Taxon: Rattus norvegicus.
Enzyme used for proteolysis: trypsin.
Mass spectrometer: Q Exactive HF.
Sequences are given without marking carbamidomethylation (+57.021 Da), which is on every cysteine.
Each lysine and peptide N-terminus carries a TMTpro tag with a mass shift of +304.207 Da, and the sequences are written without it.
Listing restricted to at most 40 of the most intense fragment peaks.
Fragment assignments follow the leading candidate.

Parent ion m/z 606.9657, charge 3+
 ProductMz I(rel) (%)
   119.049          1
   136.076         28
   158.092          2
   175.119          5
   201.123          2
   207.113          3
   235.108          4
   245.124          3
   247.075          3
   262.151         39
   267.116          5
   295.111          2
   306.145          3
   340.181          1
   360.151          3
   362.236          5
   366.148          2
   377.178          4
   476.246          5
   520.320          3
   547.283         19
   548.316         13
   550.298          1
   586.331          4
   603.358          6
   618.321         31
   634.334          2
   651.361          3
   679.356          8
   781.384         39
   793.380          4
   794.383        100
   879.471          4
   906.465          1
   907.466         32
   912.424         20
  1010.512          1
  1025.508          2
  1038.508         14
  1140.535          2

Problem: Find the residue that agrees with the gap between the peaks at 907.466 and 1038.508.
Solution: With a residue mass of 131.040, methionine (M) matches the gap of 131.042.

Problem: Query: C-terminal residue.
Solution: R (arginine).

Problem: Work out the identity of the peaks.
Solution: 175.119 [y1], 262.151 [y2], 377.178 [y3], 476.246 [y4], 547.283 [y5], 618.321 [y6], 781.384 [y7], 912.424 [y8], 1025.508 [y9], 1140.535 [y10], 362.236 [b1], 548.316 [b2], 679.356 [b3], 794.383 [b4], 907.466 [b5], 1038.508 [b6], 158.092 [y1-NH3], 245.124 [y2-NH3], 360.151 [y3-NH3], 520.320 [a2], 651.361 [a3], 879.471 [a5], 1010.512 [a6], 207.113 [YA-CO internal], 235.108 [YA internal], 247.075 [MD internal], 267.116 [MY-CO internal], 295.111 [MY internal], 306.145 [YAA internal], 366.148 [MYA internal], 136.076 [immonium Y]

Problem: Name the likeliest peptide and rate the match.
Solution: GWMDIMYAAVDSR 99%